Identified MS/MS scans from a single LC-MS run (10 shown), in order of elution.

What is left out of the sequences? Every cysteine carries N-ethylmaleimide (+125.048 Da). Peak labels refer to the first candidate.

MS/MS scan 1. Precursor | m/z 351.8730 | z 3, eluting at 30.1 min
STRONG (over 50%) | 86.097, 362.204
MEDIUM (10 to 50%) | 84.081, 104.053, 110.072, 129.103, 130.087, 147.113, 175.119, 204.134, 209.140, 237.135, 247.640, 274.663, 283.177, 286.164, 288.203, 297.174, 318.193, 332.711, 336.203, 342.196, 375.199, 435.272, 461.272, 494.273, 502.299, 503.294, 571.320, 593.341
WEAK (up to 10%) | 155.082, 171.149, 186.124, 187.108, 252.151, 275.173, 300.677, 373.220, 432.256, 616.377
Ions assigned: 84.08 = K-NH3 immonium | 86.10 = L/I immonium | 110.07 = H immonium | 129.10 = y1-H2O | 130.09 = y1-NH3 | 147.11 = y1 | 186.12 = y2-H2O | 187.11 = y2-NH3 | 204.13 = y2 | 247.64 = b4(2+) | 275.17 = y3 | 297.17 = b5(2+) | 362.20 = y4 | 461.27 = y5 | 494.27 = b4 | 593.34 = b5
Peptide candidates: {"HKLDVVSAGK": 0.99}
Cleavages seen: 6 of 9 | Taxon: Drosophila melanogaster
Looks chimeric with: HVVVIAERK/3 at m/z 350.89, with 237.14 = b2 | 336.20 = b3 | 432.26 = y3 | 435.27 = b4 | 503.29 = y4 | 616.38 = y5

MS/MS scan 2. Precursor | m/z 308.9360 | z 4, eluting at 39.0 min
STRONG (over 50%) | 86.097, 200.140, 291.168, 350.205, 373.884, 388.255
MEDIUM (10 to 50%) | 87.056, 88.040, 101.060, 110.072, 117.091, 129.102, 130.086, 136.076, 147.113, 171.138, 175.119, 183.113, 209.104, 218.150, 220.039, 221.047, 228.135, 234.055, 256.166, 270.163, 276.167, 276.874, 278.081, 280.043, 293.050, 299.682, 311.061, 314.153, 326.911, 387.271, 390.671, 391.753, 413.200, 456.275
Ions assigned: 86.10 = L/I immonium | 110.07 = H immonium | 175.12 = y1 | 350.21 = y8(3+) | 373.88 = y9(3+) | 391.75 = y6(2+) | 456.28 = y7(2+)
Peptide candidates: {"IAHEQRPILR": 0.99}
Cleavages seen: 5 of 9

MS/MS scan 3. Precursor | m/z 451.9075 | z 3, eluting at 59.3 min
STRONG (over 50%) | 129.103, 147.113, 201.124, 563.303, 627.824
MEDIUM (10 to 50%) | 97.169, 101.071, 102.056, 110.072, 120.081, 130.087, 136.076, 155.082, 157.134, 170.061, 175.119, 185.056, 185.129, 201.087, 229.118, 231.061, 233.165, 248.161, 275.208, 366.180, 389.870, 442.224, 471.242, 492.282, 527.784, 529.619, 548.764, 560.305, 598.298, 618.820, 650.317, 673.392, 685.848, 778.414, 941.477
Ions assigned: 102.06 = E immonium | 129.10 = y1-H2O | 130.09 = y1-NH3 | 136.08 = Y immonium | 147.11 = y1 | 157.13 = int AI-CO | 185.13 = int AI | 201.09 = int EA | 201.12 = a2 | 229.12 = b2 | 275.21 = y2 | 471.24 = y7(2+) | 527.78 = y8(2+) | 563.30 = y9(2+) | 618.82 = y10-H2O(2+) | 627.82 = y10(2+) | 650.32 = y5 | 778.41 = y6 | 941.48 = y7
Peptide candidates: {"VEAIYKDMEKK": 0.99}
Cleavages seen: 8 of 10 | Taxon: Drosophila melanogaster

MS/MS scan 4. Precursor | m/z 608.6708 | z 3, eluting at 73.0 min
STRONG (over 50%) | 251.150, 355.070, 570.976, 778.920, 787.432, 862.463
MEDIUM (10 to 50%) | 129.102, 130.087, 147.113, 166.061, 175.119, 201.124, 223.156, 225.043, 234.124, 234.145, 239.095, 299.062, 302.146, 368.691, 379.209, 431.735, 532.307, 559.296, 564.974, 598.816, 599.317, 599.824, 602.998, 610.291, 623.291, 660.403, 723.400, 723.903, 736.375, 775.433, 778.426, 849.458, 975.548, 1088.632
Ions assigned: 129.10 = y1-H2O | 130.09 = y1-NH3 | 147.11 = y1 | 201.12 = int LS | 223.16 = a2 | 234.15 = y2 | 251.15 = b2 | 368.69 = b6(2+) | 379.21 = b3 | 431.74 = y8(2+) | 532.31 = y5 | 570.98 = y15(3+) | 603.00 = precursor-NH3(3+) | 660.40 = y6 | 723.40 = y13(2+) | 723.90 = y13(2+) iso1 | 736.38 = b6 | 775.43 = y7 | 778.43 = y14-H2O(2+) | 778.92 = y14-NH3(2+) | 787.43 = y14(2+) | 849.46 = b7 | 862.46 = y8 | 975.55 = y9 | 1088.63 = y10
Peptide candidates: {"IHQTQQLLSDKANLSK": 0.99}
Cleavages seen: 11 of 15 | Taxon: Drosophila melanogaster

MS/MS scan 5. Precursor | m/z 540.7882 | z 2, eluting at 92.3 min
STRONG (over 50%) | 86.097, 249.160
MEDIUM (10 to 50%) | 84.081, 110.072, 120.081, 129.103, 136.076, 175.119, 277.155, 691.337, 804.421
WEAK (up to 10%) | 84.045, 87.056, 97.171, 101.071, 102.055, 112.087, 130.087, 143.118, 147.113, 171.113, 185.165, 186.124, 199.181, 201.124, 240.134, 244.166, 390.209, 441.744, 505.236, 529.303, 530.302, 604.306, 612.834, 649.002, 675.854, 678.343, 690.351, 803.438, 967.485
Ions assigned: 86.10 = L/I immonium | 87.06 = N immonium | 112.09 = R-NH3 immonium | 136.08 = Y immonium | 175.12 = y1 | 249.16 = a2 | 277.16 = b2 | 691.34 = y6 | 804.42 = y7
Peptide candidates: {"YLLNTDVSR": 0.85}
Cleavages seen: 3 of 8 | Taxon: Drosophila melanogaster

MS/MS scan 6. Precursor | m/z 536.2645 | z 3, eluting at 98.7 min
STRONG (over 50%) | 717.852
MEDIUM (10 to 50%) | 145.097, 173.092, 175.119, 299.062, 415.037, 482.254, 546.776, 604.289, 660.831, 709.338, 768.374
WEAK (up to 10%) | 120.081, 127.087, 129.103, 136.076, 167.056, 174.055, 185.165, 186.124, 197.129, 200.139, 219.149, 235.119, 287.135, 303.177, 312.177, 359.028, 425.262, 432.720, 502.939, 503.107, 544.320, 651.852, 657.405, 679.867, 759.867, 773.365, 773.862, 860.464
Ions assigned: 120.08 = F immonium | 145.10 = a2 | 173.09 = b2 | 175.12 = y1 | 287.14 = b3 | 432.72 = y6(2+) | 482.25 = y7(2+) | 546.78 = y8(2+) | 604.29 = y9(2+) | 660.83 = y10(2+) | 709.34 = y11-NH3(2+) | 717.85 = y11(2+) | 759.87 = y12-NH3(2+) | 768.37 = y12(2+)
Peptide candidates: {"ATNLDEVREFQER": 0.99}
Cleavages seen: 8 of 12 | Taxon: Drosophila melanogaster

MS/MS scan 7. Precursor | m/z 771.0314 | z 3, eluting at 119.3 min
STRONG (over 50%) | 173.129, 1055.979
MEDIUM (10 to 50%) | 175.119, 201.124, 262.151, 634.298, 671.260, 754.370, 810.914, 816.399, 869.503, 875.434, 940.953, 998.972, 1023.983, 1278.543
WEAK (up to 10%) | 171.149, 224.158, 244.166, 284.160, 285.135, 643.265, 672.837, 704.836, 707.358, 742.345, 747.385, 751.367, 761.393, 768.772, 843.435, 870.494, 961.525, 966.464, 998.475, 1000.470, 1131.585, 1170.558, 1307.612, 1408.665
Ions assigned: 173.13 = a2 | 175.12 = y1 | 201.12 = b2 | 672.84 = y12-CH4SO(2+) | 704.84 = y12(2+) | 754.37 = y13(2+) | 810.91 = y14(2+) | 843.44 = y15-CH4SO(2+) | 875.43 = y15(2+) | 940.95 = y16(2+) | 966.46 = y17-CH4SO(2+) | 998.48 = y17(2+) | 998.97 = y17(2+) iso1 | 1023.98 = y18-CH4SO(2+) | 1055.98 = y18(2+) | 1170.56 = y10 | 1307.61 = y11 | 1408.67 = y12
Peptide candidates: {"SIDDMEIVTHSNETM[+15.9949]AAFKR": 0.99}
Cleavages seen: 10 of 19 | Taxon: Drosophila melanogaster

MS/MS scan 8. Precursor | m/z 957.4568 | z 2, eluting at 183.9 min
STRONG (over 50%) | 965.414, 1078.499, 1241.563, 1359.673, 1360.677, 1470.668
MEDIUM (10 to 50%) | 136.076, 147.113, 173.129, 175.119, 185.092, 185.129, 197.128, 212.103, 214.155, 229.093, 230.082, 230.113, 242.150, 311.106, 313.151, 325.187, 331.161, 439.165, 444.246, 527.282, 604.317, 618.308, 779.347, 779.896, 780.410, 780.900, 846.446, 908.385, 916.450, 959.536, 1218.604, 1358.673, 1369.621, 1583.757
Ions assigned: 136.08 = Y immonium | 175.12 = y1 | 185.09 = b2-H2O | 212.10 = int TQ-H2O | 214.16 = int QI-CO | 230.11 = int TQ | 242.15 = int QI | 313.15 = b3-H2O | 331.16 = b3 | 444.25 = b4 | 527.28 = b5-H2O | 779.35 = y6 | 965.41 = y8 | 1078.50 = y9 | 1241.56 = y10 | 1369.62 = y11 | 1470.67 = y12 | 1583.76 = y13
Peptide candidates: {"TTQITQYLGECGFTAR": 0.99}
Cleavages seen: 8 of 15 | Taxon: Drosophila melanogaster

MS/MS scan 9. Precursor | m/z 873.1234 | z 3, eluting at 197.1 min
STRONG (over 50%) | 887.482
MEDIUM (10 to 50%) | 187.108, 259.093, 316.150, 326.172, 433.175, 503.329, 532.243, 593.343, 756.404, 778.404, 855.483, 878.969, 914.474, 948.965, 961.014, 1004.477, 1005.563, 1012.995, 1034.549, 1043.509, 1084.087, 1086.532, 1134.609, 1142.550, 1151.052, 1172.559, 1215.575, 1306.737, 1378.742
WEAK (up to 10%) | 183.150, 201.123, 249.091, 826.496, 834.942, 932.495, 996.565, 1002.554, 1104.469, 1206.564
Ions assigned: 433.18 = b4-H2O | 503.33 = y4 | 532.24 = b5-H2O | 855.48 = y16-CH4SO(2+) | 878.97 = y16-NH3(2+) | 887.48 = y16(2+) | 961.01 = y17(2+) | 1002.55 = y18-CH4SO(2+) | 1034.55 = y18(2+) | 1084.09 = y19(2+) | 1134.61 = y20(2+) | 1378.74 = y12
Peptide candidates: {"TTM[+15.9949]TVFFPQGISQM[+15.9949]AETLVSIKR": 0.90}
Cleavages seen: 7 of 22

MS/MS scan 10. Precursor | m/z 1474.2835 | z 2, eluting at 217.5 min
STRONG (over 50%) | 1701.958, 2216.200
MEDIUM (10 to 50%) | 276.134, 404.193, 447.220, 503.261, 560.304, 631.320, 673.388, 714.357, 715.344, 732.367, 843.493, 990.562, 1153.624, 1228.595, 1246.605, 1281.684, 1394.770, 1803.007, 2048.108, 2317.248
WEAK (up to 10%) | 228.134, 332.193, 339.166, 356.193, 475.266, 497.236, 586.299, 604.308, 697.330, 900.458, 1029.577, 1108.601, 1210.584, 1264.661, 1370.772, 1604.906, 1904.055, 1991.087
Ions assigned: 228.13 = int QV | 276.13 = b2 | 332.19 = y3 | 356.19 = int QQV | 404.19 = b3 | 447.22 = y4 | 475.27 = a4 | 503.26 = b4 | 560.30 = y5 | 631.32 = b5 | 673.39 = y6 | 714.36 = b6-H2O | 715.34 = b6-NH3 | 732.37 = b6 | 843.49 = y8 | 900.46 = b8 | 990.56 = y9 | 1108.60 = y21(2+) | 1153.62 = y10 | 1228.60 = b12-H2O | 1246.61 = b12 | 1264.66 = y11-NH3 | 1281.68 = y11 | 1394.77 = y12 | 1604.91 = y14 | 1701.96 = y15 | 1803.01 = y16 | 1904.06 = y17 | 1991.09 = y18 | 2048.11 = y19 | 2216.20 = y21 | 2317.25 = y22
Peptide candidates: {"FQQVQTPAGSTTPPLLQYFGILLDQGK": 0.99}
Cleavages seen: 20 of 26 | Taxon: Drosophila melanogaster

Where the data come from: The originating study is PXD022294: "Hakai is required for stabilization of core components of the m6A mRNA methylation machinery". Material from Drosophila melanogaster was analysed. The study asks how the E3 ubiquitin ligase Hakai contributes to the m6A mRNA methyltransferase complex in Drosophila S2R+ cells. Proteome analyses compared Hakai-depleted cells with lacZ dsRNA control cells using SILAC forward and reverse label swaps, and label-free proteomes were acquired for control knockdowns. Experimental condition: strain: S2R+; material: cells; genotype: control knockdown (lacZ dsRNA). Peptides were produced with trypsin as the protease. Mass spectrometer Q Exactive Plus, fragmentation HCD.